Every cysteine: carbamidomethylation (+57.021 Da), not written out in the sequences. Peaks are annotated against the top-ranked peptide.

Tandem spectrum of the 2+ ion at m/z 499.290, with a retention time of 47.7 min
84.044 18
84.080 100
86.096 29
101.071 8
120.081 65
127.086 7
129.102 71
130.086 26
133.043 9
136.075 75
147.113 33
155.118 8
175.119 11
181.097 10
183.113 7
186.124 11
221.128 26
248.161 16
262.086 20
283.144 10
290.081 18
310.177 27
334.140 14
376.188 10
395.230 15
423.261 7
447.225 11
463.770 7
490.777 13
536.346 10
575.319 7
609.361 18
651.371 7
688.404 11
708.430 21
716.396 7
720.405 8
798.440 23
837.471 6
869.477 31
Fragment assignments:
| m/z | ion |
|---|---|
| 84.080 | imm. K-NH3 |
| 136.075 | imm. Y |
| 129.102 | y1-H2O |
| 120.081 | imm. F |
| 147.113 | y1 |
| 869.477 | y7 |
| 86.096 | imm. L/I |
| 310.177 | y2 |
| 130.086 | y1-NH3 |
| 798.440 | y6 |
| 334.140 | int AFD |
| 490.777 | precursor-NH3++ |
| 447.225 | int AFDL |
| 688.404 | b6 |
| 536.346 | y4 |
| 376.188 | int FDL |
| 575.319 | b5 |
| 183.113 | b2-NH3 |
| 423.261 | y3 |
| 651.371 | y5 |
Suggested sequence: KAFDLLYK
ID confidence: 0.99
Other candidates: none in contention
Elemental formula: C49H76N10O12 | Cleavages seen: 7 of 7 | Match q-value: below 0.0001 | Neutral mass: 996.565 Da | Order not shown by the fragments: none

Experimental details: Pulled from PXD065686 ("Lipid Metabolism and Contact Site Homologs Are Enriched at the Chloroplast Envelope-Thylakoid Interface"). The sample was taken from Lathyrus oleraceus. Recorded for this sample: material: chloroplast membrane fraction; extract: sucrose gradient membrane fraction, in-gel tryptic digest. Digestion enzyme: trypsin. Instrument: Orbitrap Eclipse.